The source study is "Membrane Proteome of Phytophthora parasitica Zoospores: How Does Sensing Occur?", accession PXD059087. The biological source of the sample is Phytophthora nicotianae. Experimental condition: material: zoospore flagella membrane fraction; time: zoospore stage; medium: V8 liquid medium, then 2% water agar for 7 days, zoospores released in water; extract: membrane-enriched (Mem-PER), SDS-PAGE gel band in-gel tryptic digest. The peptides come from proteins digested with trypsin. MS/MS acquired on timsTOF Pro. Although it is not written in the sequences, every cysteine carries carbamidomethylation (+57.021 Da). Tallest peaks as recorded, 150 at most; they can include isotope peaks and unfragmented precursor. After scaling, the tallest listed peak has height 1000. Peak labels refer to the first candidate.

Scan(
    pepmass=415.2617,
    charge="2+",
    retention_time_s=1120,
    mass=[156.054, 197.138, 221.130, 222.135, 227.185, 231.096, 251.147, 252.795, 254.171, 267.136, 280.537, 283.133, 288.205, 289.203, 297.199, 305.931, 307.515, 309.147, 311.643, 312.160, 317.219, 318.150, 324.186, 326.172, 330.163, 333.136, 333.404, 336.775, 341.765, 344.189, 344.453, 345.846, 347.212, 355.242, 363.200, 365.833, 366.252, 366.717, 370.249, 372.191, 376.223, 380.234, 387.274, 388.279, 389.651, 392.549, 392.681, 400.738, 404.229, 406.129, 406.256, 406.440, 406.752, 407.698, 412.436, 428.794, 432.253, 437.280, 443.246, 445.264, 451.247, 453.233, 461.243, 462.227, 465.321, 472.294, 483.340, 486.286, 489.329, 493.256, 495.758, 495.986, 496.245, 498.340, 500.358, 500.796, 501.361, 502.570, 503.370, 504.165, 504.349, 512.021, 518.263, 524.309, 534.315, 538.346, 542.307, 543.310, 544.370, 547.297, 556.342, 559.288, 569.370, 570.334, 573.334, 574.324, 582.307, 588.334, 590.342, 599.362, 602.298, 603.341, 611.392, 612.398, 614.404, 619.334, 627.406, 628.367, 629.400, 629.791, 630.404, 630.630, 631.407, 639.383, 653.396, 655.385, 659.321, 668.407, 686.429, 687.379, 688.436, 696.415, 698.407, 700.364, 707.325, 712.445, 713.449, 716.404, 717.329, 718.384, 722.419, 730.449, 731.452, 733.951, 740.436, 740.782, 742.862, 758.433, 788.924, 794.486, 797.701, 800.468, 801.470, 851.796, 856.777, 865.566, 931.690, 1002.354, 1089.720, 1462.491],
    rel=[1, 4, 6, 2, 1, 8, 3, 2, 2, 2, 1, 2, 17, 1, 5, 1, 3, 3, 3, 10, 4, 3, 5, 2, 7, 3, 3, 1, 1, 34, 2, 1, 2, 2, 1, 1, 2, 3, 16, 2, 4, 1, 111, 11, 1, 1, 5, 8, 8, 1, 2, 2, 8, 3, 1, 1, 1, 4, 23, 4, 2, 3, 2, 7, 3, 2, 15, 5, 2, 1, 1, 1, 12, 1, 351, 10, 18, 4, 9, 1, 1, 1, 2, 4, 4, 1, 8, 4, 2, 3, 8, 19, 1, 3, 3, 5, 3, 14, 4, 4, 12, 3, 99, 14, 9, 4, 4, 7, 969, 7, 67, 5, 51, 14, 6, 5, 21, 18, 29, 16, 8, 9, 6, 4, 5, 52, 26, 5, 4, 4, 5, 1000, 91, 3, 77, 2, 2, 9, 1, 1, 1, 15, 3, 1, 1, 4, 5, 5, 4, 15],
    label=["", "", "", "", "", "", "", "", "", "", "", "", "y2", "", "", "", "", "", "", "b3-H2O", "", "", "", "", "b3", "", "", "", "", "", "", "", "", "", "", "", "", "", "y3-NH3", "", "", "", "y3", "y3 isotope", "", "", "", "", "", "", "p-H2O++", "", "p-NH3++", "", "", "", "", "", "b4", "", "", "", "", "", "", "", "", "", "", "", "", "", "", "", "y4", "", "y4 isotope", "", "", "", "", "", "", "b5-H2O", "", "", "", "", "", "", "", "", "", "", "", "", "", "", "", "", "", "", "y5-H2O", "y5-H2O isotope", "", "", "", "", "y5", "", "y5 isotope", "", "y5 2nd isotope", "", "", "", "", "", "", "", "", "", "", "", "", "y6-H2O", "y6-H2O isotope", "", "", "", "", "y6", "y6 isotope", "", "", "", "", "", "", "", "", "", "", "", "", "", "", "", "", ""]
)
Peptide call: VTELVLR
Certainty: confident
PTMs: none
Calculated mass: 828.5069 Da
Intensity explained: 81%
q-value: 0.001
Neutral mass: 828.509 Da
Stretches of unproven order: L6-R7